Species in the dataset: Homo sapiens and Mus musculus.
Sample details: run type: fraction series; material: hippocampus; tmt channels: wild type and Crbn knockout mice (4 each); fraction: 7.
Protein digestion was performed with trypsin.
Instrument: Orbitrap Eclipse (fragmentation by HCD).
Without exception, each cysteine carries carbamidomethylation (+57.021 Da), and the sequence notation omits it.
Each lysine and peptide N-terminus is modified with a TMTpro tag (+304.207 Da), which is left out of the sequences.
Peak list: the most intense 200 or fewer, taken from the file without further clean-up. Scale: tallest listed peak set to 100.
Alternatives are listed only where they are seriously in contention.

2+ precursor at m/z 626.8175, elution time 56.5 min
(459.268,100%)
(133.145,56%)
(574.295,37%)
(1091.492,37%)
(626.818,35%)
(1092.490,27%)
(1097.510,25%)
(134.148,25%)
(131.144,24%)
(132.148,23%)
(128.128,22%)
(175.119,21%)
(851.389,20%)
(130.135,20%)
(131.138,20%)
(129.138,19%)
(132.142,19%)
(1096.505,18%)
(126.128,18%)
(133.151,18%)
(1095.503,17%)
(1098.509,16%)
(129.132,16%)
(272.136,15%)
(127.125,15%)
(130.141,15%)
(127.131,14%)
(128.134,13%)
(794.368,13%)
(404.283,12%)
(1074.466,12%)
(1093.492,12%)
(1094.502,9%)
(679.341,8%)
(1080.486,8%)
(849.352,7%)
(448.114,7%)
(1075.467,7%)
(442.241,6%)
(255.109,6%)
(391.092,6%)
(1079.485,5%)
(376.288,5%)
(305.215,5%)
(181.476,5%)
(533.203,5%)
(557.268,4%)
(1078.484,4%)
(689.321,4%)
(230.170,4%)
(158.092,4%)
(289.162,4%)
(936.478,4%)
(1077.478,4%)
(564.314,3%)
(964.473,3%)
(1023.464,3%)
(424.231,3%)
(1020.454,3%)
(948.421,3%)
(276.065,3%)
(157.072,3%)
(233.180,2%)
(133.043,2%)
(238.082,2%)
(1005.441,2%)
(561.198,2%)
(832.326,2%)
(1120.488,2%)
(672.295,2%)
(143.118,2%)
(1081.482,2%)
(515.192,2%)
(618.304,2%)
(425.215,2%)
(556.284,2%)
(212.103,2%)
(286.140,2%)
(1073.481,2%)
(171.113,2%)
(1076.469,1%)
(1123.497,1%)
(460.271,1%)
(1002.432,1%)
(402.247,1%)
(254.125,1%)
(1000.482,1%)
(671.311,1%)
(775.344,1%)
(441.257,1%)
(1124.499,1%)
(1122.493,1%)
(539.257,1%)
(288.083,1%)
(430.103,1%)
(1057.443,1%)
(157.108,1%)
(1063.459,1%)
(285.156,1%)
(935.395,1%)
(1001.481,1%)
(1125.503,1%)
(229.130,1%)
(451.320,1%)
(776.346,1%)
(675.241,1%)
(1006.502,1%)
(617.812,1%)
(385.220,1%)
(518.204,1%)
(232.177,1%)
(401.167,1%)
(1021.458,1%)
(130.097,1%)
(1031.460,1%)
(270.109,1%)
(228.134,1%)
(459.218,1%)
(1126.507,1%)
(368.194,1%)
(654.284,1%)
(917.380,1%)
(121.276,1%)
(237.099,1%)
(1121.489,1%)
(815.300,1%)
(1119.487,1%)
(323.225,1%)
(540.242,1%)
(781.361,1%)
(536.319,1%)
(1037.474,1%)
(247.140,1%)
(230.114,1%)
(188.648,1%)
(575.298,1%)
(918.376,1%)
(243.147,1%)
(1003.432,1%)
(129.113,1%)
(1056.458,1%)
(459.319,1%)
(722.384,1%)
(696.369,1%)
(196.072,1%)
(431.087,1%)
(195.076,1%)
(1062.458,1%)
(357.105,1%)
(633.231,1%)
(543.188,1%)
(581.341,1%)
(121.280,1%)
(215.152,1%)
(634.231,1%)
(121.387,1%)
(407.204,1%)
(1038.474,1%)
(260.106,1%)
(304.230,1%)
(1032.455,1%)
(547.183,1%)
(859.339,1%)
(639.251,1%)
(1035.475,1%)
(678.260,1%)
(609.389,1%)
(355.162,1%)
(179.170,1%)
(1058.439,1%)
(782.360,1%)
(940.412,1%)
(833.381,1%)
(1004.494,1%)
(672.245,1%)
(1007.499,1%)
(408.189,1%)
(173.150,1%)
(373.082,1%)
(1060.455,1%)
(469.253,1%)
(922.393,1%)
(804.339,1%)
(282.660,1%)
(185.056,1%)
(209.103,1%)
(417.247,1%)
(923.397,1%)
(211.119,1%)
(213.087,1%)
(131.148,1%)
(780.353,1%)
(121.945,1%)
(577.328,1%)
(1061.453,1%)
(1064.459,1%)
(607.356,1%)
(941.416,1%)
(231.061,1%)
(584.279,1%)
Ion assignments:
| m/z | ion |
|---|---|
| 126.128 | reporter |
| 127.125 | reporter |
| 127.131 | reporter |
| 128.128 | reporter |
| 128.134 | reporter |
| 129.113 | imm(R) |
| 129.132 | reporter |
| 129.138 | reporter |
| 130.135 | reporter |
| 130.141 | reporter |
| 131.138 | reporter |
| 131.144 | reporter |
| 131.148 | reporter |
| 132.142 | reporter |
| 132.148 | reporter |
| 133.043 | imm(C(cam)) |
| 133.145 | reporter |
| 133.151 | reporter |
| 134.148 | reporter |
| 143.118 | internal-GI-CO |
| 157.108 | y1-H2O |
| 158.092 | y1-NH3 |
| 171.113 | internal-GI |
| 175.119 | y1 |
| 228.134 | internal-IN |
| 231.061 | internal-DD |
| 272.136 | y2-NH3 |
| 276.065 | internal-CD |
| 285.156 | internal-GIN |
| 286.140 | internal-DGI |
| 288.083 | internal-DDG |
| 289.162 | y2 |
| 305.215 | whole tag |
| 376.288 | a1 |
| 385.220 | y3-NH3 |
| 391.092 | internal-CDD |
| 401.167 | internal-DDGI |
| 402.247 | y3 |
| 404.283 | b1 |
| 441.257 | y4-H2O |
| 442.241 | y4-NH3 |
| 448.114 | internal-CDDG |
| 459.268 | y4 |
| 460.271 | y4 isotope |
| 536.319 | a2 |
| 556.284 | y5-H2O |
| 557.268 | y5-NH3 |
| 564.314 | b2 |
| 574.295 | y5 |
| 575.298 | y5 isotope |
| 617.812 | precursor-H2O^2 |
| 618.304 | precursor-NH3^2 |
| 626.818 | precursor^2 |
| 671.311 | y6-H2O |
| 672.295 | y6-NH3 |
| 679.341 | b3 |
| 689.321 | y6 |
| 794.368 | b4 |
| 832.326 | y7-NH3 |
| 833.381 | b5-H2O |
| 849.352 | y7 |
| 851.389 | b5 |
| 936.478 | a6 |
| 964.473 | b6 |
Potential peptides:
1. VCDDGINR, firm, 99%
Modified residues: only the fixed ones
Formula: C44[13C]7H86N14[15N]2O18S
Monoisotopic mass: 1251.6202 Da
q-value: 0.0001
Source protein: Alpha- and gamma-adaptin-binding protein p34 (Aagab, Q8R2R3)
Species: Mus musculus
Residues the ladder does not order: none